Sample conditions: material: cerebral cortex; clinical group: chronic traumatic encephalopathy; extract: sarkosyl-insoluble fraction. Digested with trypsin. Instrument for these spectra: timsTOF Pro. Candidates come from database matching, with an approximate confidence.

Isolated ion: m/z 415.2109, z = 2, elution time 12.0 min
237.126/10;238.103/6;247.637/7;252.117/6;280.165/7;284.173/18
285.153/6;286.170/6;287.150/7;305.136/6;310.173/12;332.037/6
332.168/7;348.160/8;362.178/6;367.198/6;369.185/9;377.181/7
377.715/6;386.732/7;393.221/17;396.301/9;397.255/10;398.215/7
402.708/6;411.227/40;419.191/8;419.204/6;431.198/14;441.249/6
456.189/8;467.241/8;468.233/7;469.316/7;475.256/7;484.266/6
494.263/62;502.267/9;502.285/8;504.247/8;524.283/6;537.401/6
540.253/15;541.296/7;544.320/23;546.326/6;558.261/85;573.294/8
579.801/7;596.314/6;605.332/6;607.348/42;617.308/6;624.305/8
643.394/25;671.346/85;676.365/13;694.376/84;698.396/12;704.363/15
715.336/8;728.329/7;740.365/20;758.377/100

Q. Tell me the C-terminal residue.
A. K, that is, lysine.

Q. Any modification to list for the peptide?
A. Yes, modified as follows: oxidation on M4.

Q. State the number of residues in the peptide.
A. A total of 7 residues.

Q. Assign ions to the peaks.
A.
310.17,y2 +YK
411.23,y3 +T
558.26,y4 +M[+15.9949]
671.35,y5 +L
758.38,y6 +S
419.19,b4
393.22,y3-H2O
494.26,y4-CH4SO
540.25,y4-H2O
607.35,y5-CH4SO
694.38,y6-CH4SO
740.37,y6-H2O
348.16,int. SLM[+15.9949]
362.18,int. LM[+15.9949]T

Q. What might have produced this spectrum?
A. ASLM[+15.9949]TYK - confident, 99%

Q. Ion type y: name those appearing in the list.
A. y2, y3, y4, y5 and y6.

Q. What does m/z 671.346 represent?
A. The peak at m/z 671.346 comes from y5, that is, the last 5 residues (LMTYK), charge 1+.

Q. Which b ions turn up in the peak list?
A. b4.